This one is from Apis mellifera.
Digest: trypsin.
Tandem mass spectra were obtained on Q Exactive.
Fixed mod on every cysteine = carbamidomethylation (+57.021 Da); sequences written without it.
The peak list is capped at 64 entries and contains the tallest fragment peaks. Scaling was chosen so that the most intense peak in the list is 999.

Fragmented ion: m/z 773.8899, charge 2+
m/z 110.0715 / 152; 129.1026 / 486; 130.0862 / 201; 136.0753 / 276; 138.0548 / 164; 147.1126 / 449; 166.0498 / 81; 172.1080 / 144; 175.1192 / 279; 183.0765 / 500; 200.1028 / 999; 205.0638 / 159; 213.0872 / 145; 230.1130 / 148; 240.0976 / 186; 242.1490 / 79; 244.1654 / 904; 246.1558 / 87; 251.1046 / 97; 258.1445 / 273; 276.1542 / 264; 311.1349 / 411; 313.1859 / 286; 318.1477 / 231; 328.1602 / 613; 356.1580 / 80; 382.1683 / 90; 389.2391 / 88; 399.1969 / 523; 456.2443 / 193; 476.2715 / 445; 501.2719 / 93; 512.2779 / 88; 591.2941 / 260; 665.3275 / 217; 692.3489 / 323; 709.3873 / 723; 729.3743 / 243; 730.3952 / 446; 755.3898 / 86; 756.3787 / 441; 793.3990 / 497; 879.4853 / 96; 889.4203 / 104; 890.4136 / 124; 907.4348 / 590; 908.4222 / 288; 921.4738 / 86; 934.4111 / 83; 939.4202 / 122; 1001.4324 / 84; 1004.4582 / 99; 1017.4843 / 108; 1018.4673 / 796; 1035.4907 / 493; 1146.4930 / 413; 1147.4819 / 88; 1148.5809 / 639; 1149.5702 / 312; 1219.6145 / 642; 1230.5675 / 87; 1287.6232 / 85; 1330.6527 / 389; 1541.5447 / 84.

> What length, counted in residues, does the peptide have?
14 residues long.

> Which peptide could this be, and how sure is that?
- AQQALQNTTDSIEK - 99%

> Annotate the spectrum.
147.1126 -> y1, 276.1542 -> y2, 389.2391 -> y3, 476.2715 -> y4, 591.2941 -> y5, 692.3489 -> y6, 793.3990 -> y7, 907.4348 -> y8, 1035.4907 -> y9, 1148.5809 -> y10, 1219.6145 -> y11, 200.1028 -> b2, 328.1602 -> b3, 399.1969 -> b4, 512.2779 -> b5, 129.1026 -> y1-H2O, 130.0862 -> y1-NH3, 258.1445 -> y2-H2O, 889.4203 -> y8-H2O, 890.4136 -> y8-NH3, 1017.4843 -> y9-H2O, 1018.4673 -> y9-NH3, 1330.6527 -> y12-NH3, 665.3275 -> y12-H2O^2+, 729.3743 -> y13-H2O^2+, 183.0765 -> b2-NH3, 311.1349 -> b3-NH3, 382.1683 -> b4-NH3, 172.1080 -> a2, 242.1490 -> int. LQ, 313.1859 -> int. QAL